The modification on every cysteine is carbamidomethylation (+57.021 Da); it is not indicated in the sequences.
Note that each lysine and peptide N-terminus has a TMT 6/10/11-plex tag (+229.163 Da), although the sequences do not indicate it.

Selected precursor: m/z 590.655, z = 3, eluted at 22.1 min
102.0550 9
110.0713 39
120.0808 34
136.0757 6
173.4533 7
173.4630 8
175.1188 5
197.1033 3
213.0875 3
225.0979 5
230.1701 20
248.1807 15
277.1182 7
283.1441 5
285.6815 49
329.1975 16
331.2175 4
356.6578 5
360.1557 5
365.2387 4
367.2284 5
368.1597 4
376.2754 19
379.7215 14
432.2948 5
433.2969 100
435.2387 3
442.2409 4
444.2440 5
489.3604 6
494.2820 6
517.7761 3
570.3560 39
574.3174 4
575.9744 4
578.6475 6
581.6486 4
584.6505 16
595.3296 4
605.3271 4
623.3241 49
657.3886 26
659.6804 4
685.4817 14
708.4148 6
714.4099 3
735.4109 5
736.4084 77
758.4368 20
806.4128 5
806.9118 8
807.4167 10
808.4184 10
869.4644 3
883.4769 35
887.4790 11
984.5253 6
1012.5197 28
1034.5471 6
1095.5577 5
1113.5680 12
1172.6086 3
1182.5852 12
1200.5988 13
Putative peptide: TYEIFETSHGK
Estimated probability: 99%
Mods: only the fixed ones; Formula: C75[13C]8H126N16[15N]2O24; Monoisotopic mass: 1768.9401 Da; Bonds covered: 10 of 10; From protein: Testis-specific serine/threonine-protein kinase 1 (TSSK1B, Q9BXA7); Protein positions: 75-85; Neutral mass: 1768.943 Da
Peak annotations: 376.28 y1 | 433.30 y2 | 570.36 y3 | 285.68 y3 2+ | 657.39 y4 | 329.20 y4 2+ | 758.44 y5 | 379.72 y5 2+ | 887.48 y6 | 444.24 y6 2+ | 1034.55 y7 | 517.78 y7 2+ | 574.32 y8 2+ | 331.22 b1 | 494.28 b2 | 623.32 b3 | 736.41 b4 | 883.48 b5 | 1012.52 b6 | 1113.57 b7 | 1200.60 b8 | 869.46 y6-H2O | 435.24 y6-H2O 2+ | 1095.56 b7-H2O | 1182.59 b8-H2O | 595.33 a3 | 708.41 a4 | 984.53 a6 | 1172.61 a8 | 584.65 p-H2O 3+ | 197.10 internal-SH-CO | 225.10 internal-SH | 277.12 internal-FE | 102.06 imm E | 110.07 imm H | 120.08 imm F | 136.08 imm Y | 230.17 whole tag

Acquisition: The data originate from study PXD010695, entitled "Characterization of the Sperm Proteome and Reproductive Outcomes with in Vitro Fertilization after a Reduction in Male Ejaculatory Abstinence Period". The sample material stems from Homo sapiens. Sample details: material: sperm from semen; clinical group: normal. Peptides were produced with trypsin as the protease. Acquisition details: instrument Orbitrap Fusion, fragmentation HCD.